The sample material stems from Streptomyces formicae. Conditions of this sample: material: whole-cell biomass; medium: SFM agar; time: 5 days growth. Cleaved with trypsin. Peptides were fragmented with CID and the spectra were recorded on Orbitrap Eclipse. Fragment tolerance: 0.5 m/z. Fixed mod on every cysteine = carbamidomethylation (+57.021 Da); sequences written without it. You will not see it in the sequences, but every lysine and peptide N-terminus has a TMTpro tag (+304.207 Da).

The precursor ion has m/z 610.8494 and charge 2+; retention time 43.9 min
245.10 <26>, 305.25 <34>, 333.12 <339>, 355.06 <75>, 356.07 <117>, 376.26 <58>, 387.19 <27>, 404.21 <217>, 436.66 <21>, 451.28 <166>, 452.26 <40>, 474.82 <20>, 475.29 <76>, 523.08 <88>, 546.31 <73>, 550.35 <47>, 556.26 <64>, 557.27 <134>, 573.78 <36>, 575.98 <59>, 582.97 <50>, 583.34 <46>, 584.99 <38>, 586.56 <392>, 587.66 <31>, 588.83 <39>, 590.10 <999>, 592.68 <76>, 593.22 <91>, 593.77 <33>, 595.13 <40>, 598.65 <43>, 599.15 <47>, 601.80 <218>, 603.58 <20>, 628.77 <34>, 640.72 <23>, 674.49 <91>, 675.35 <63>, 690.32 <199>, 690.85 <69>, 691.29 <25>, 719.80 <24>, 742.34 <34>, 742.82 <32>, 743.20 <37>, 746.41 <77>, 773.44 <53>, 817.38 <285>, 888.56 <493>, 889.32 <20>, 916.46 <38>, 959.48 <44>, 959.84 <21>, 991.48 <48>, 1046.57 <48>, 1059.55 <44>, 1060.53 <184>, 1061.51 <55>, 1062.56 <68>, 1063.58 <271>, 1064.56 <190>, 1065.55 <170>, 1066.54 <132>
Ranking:
1) VAAGAVDASR (0.99)
Molecular formula: C45[13C]7H90N14[15N]2O17
Precursor mass error: -0.2 ppm
Explained intensity: 31%
Bonds covered: 8 of 9
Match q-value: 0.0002
Taxon: Streptomyces formicae
Measured neutral mass: 1219.684 Da
Residues the ladder does not order: G4-A5
Fragment ions:
245.10 <26> = y2-NH3, 305.25 <34> = unknown, 333.12 <339> = y3, 355.06 <75> = unknown, 356.07 <117> = unknown, 376.26 <58> = a1, 387.19 <27> = unknown, 404.21 <217> = b1, 436.66 <21> = unknown, 451.28 <166> = unknown, 452.26 <40> = unknown, 474.82 <20> = unknown, 475.29 <76> = b2, 523.08 <88> = unknown, 546.31 <73> = b3, 550.35 <47> = unknown, 556.26 <64> = unknown, 557.27 <134> = unknown, 573.78 <36> = unknown, 575.98 <59> = unknown, 582.97 <50> = unknown, 583.34 <46> = unknown, 584.99 <38> = unknown, 586.56 <392> = unknown, 587.66 <31> = unknown, 588.83 <39> = unknown, 590.10 <999> = unknown, 592.68 <76> = unknown, 593.22 <91> = unknown, 593.77 <33> = unknown, 595.13 <40> = unknown, 598.65 <43> = unknown, 599.15 <47> = unknown, 601.80 <218> = prec-H2O 2+, 603.58 <20> = unknown, 628.77 <34> = unknown, 640.72 <23> = unknown, 674.49 <91> = b5, 675.35 <63> = unknown, 690.32 <199> = unknown, 690.85 <69> = unknown, 691.29 <25> = unknown, 719.80 <24> = unknown, 742.34 <34> = unknown, 742.82 <32> = unknown, 743.20 <37> = unknown, 746.41 <77> = y8, 773.44 <53> = b6, 817.38 <285> = y9, 888.56 <493> = b7, 889.32 <20> = unknown, 916.46 <38> = unknown, 959.48 <44> = b8, 959.84 <21> = unknown, 991.48 <48> = unknown, 1046.57 <48> = b9, 1059.55 <44> = unknown, 1060.53 <184> = unknown, 1061.51 <55> = unknown, 1062.56 <68> = unknown, 1063.58 <271> = unknown, 1064.56 <190> = unknown, 1065.55 <170> = unknown, 1066.54 <132> = unknown